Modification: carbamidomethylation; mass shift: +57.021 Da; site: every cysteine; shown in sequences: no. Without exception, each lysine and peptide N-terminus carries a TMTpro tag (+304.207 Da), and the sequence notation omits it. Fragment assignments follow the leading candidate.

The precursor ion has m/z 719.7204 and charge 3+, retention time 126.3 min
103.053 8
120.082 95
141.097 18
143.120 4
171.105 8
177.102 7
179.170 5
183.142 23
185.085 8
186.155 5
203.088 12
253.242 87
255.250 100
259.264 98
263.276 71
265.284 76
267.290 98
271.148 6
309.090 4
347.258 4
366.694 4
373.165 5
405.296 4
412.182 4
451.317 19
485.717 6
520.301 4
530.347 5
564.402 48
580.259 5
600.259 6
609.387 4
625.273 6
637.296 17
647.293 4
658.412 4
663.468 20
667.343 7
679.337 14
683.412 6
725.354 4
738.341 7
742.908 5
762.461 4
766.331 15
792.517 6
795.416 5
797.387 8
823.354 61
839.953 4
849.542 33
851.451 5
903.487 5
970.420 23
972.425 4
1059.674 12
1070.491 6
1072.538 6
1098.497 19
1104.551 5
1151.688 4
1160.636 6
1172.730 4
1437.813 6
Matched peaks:
451.317	y1 +K
564.402	y2 +I
663.468	y3 +V
792.517	y4 +E
849.542	y5 +G
1059.674	y7 +PL
530.347	y7(2+)
637.296	b3 +GCD
766.331	b4 +E
823.354	b5 +G
970.420	b6 +F
1098.497	b7 +Q
738.341	a4
1070.491	a7
120.082	Imm-F
Proposed peptides: {"GCDEGFQPLGEVIK": 0.99}
Modified residues: only the fixed ones | Theoretical neutral mass: 2156.1433 Da | Intensity explained: 33% | Bonds covered: 10 of 13 | Precursor neutral mass: 2156.139 Da

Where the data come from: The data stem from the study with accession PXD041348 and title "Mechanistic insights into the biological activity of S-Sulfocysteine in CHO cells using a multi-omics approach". The sample under study is from Cricetulus griseus. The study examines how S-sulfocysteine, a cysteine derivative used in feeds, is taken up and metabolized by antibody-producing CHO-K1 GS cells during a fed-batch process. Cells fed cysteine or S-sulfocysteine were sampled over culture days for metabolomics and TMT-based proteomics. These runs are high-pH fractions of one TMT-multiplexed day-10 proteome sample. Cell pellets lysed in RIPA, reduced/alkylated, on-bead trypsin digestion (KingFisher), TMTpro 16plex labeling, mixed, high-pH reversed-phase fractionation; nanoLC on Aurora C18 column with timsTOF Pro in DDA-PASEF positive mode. Sample conditions: run type: fraction series; strain: CHO-K1 GS; material: cells; extract: tryptic peptides, high pH reversed-phase fraction; fraction: fraction 2. Digestion protease: trypsin. Recorded on timsTOF Pro.